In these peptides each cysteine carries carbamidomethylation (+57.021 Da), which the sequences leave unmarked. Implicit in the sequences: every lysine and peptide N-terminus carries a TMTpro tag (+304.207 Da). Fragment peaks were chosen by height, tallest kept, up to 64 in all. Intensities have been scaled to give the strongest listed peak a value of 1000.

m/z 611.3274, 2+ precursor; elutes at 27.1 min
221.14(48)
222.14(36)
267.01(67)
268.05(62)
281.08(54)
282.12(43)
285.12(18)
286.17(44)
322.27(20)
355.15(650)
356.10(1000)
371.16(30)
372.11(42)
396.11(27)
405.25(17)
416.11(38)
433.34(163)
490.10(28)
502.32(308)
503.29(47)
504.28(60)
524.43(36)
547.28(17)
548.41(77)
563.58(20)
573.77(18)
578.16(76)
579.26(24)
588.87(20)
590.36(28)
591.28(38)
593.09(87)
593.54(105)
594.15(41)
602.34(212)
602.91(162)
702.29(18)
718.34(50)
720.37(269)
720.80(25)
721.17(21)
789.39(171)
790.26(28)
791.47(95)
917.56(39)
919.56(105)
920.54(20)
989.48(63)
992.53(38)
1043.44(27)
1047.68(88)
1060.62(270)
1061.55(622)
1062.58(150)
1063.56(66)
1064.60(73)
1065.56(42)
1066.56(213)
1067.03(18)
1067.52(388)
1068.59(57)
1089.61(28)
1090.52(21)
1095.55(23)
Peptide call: QASEAQQR, probability 99%
Monoisotopic mass: 1220.6434 Da
Error: -2.6 ppm
Explained intensity: 25%
Bond coverage: 7 of 7
From protein: Laminin subunit beta-2 (LAMB2, P55268)
Observed mass: 1220.640 Da
Identified fragments:
221.14(48) "unknown"
222.14(36) "unknown"
267.01(67) "unknown"
268.05(62) "unknown"
281.08(54) "unknown"
282.12(43) "unknown"
285.12(18) "unknown"
286.17(44) "y2-NH3"
322.27(20) "unknown"
355.15(650) "unknown"
356.10(1000) "unknown"
371.16(30) "unknown"
372.11(42) "unknown"
396.11(27) "unknown"
405.25(17) "unknown"
416.11(38) "unknown"
433.34(163) "b1"
490.10(28) "unknown"
502.32(308) "y4"
503.29(47) "y4 13C"
504.28(60) "b2"
524.43(36) "unknown"
547.28(17) "unknown"
548.41(77) "unknown"
563.58(20) "unknown"
573.77(18) "unknown"
578.16(76) "unknown"
579.26(24) "unknown"
588.87(20) "unknown"
590.36(28) "unknown"
591.28(38) "b3"
593.09(87) "unknown"
593.54(105) "unknown"
594.15(41) "unknown"
602.34(212) "precursor-H2O++"
602.91(162) "unknown"
702.29(18) "unknown"
718.34(50) "y6"
720.37(269) "b4"
720.80(25) "unknown"
721.17(21) "unknown"
789.39(171) "y7"
790.26(28) "y7 13C"
791.47(95) "b5"
917.56(39) "unknown"
919.56(105) "b6"
920.54(20) "b6 13C"
989.48(63) "unknown"
992.53(38) "unknown"
1043.44(27) "unknown"
1047.68(88) "b7"
1060.62(270) "unknown"
1061.55(622) "unknown"
1062.58(150) "unknown"
1063.56(66) "unknown"
1064.60(73) "unknown"
1065.56(42) "unknown"
1066.56(213) "unknown"
1067.03(18) "unknown"
1067.52(388) "unknown"
1068.59(57) "unknown"
1089.61(28) "unknown"
1090.52(21) "unknown"
1095.55(23) "unknown"

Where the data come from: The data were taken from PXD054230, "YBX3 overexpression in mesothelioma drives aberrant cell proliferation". Organism: Homo sapiens. Enzyme: trypsin. Spectra were acquired by CID fragmentation; the instrument was Orbitrap Fusion Lumos. Expect fragment mass errors of up to 0.5 m/z.